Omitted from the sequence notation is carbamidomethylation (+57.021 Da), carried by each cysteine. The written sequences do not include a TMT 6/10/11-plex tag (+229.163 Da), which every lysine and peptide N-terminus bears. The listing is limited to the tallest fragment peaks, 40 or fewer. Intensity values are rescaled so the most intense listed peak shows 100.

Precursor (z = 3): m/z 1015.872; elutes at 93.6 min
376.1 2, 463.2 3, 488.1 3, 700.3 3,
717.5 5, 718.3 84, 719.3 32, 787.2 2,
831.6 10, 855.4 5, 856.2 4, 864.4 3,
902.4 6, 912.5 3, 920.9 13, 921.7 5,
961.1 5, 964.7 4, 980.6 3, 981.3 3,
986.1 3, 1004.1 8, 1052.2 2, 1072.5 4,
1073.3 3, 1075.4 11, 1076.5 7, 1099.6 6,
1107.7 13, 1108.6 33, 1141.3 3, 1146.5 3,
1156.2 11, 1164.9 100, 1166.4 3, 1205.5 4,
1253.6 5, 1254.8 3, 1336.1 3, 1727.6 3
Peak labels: y1+ at 376.1 | y2+ at 463.2 | y5+ at 718.3 | y5+ 13C at 719.3 | b5+ at 787.2 | b14-H2O++ at 855.4 | b14++ at 864.4 | y7+ at 902.4 | b15++ at 920.9 | y17++ at 986.1 | b18++ at 1072.5 | b8+ at 1075.4 | b8+ 13C at 1076.5 | b19++ at 1107.7 | b20++ at 1164.9 | y10+ at 1205.5
Likeliest peptide: LEDAESSNPNLQSLLSTDALPSASK (90%)
Modified residues: only the fixed ones | Share of listed intensity explained: 69% | Bond coverage: 9 of 24 | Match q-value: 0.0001 | Precursor neutral mass: 3044.594 Da

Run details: This one is from Mus musculus. Peptides were produced with trypsin as the protease. Which fragmentation method? CID. Fragment masses are of low resolution, good to about 0.5 m/z.